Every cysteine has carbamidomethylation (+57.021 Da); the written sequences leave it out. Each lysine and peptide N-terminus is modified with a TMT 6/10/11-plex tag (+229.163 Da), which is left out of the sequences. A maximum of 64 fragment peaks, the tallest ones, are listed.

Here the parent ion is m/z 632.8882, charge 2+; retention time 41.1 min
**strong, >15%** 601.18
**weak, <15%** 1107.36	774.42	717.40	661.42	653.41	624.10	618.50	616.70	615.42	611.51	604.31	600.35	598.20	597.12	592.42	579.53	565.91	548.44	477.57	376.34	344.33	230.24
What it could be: {"NM(+15.99)LLATK": "probable, 90%"}
Chemical formula: C50[13C]8H103N11[15N]2O15S | Bonds covered: 2 of 6 | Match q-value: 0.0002 | Precursor neutral mass: 1263.762 Da
Fragment matches:
y1 376.34
y3 548.44
precursor-H2O(2+) 624.10
b4 717.40

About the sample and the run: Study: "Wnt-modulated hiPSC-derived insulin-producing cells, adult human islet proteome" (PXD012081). Source organism: Homo sapiens. Conditions of this sample: run type: fraction series; material: hiPSC-derived pancreatic endocrine cells and adult pancreatic islets (mixed in TMT pool); extract: basic pH reversed-phase peptide fraction. The proteins were cleaved with trypsin. Instrument: Orbitrap Fusion; fragmentation: CID. Fragments were measured at unit resolution, so match them within 0.5 m/z.